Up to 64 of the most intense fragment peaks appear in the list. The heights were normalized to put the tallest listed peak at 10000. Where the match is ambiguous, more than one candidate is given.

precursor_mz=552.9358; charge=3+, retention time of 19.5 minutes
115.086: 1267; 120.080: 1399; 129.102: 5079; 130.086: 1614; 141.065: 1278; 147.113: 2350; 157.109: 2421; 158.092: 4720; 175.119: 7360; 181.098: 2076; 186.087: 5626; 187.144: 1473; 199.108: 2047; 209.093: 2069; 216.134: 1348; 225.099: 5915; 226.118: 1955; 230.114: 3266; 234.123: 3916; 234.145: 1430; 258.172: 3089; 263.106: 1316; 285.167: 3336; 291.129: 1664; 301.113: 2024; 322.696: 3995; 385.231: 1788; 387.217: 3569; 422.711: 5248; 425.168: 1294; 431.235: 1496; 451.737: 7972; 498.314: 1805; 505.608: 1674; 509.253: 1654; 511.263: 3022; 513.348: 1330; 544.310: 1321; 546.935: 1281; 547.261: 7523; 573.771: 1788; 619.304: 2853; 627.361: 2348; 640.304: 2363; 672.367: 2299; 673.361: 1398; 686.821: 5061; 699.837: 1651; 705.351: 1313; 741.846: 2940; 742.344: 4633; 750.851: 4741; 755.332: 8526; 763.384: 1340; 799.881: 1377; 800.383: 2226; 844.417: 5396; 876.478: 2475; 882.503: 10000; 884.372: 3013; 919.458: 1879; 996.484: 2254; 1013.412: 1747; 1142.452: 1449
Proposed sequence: RQPEEDEEELARR
Certainty: 99%
Runners-up: nothing close
Explained intensity: 50%
Bond coverage: 9 of 12
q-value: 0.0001
Protein match: AP-3 complex subunit delta-1 (Ap3d1, O54774)
Measured neutral mass: 1655.786 Da
Peak assignments:
  157.109 y1-H2O
  158.092 y1-NH3
  175.119 y1
  226.118 int. QP
  258.172 y4(2+)
  285.167 b2
  322.696 y5(2+)
  385.231 y3-NH3
  387.217 y6(2+)
  451.737 y7(2+)
  498.314 y4-NH3
  509.253 y8(2+)
  511.263 b4
  546.935 precursor-H2O(3+)
  547.261 precursor-NH3(3+)
  573.771 y9(2+)
  627.361 y5-NH3
  640.304 b5
  686.821 y11(2+)
  741.846 b12(2+)
  742.344 y12-NH3(2+)
  750.851 y12(2+)
  755.332 b6
  884.372 b7
  1013.412 b8
  1142.452 b9

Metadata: The sample analysed here came from Mus musculus. Experimental condition: strain: B16F10; material: cells; genotype: stable expression of TurboID-MFN2; extract: streptavidin pull-down of biotinylated proteins. Digestion was done with trypsin. The mass spectrometer used was Q Exactive, with HCD as the fragmentation method.